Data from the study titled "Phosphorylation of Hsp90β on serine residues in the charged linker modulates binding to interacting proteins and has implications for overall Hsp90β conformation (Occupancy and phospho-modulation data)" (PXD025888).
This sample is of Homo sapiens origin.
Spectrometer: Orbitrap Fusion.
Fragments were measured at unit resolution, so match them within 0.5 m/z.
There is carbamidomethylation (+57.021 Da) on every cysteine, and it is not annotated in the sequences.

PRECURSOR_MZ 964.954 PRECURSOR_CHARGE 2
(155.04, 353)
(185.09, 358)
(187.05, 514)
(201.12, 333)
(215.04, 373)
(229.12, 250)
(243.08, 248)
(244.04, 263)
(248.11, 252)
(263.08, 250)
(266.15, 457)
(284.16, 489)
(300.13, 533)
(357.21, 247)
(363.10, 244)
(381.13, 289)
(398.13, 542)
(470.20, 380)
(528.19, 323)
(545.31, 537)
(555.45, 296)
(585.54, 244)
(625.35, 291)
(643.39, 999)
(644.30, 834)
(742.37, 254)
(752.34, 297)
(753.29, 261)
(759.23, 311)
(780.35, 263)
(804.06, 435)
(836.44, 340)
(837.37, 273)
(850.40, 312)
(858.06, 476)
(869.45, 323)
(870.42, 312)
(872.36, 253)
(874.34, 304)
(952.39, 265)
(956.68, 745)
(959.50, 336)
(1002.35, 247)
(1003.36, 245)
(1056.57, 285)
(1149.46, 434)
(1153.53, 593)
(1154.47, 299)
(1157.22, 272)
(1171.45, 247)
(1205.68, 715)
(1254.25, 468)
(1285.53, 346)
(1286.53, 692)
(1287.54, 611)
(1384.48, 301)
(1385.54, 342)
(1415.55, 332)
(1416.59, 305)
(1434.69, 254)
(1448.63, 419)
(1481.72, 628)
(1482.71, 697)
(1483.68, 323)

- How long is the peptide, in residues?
  Number of residues: 15.

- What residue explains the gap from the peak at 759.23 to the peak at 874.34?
  The spacing of 115.11 matches aspartate (D), whose residue mass is 115.03.

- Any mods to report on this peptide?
  Yes. To be listed: a heavy SILAC label on K4 and a heavy SILAC label on K15.

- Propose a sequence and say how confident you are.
    DVYK[+8.0142]EHFQDDVFNEK[+8.0142] (near certain)

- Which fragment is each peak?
  643.39 b5 or b10++; 1286.53 y10; 1287.54 y10 isotope; 398.13 y3; 545.31 y4; 187.05 a2; 284.16 y2; 858.06 y13++; 1149.46 y9; 215.04 b2; 155.04 y1; 1285.53 b10; 1415.55 y11; 528.19 b8++ or y4-NH3; 759.23 y6; 1416.59 y11 isotope; 874.34 y7; 1384.48 b11; 752.34 a6; 625.35 b5-H2O; 381.13 y3-NH3; 780.35 b6; 742.37 y6-NH3; 1002.35 y8

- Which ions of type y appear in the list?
  y1, y2, y3, y4, y6, y7, y8, y9, y10, y11 and y13.

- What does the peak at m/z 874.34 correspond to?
  m/z 874.34 is identified as y7, representing the last 7 residues (DDVFNEK), charge 1+.

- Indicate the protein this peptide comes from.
  Nicotinamide phosphoribosyltransferase (NAMPT, P43490), residues 85 to 99.

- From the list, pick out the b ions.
  b2, b6, b10 and b11.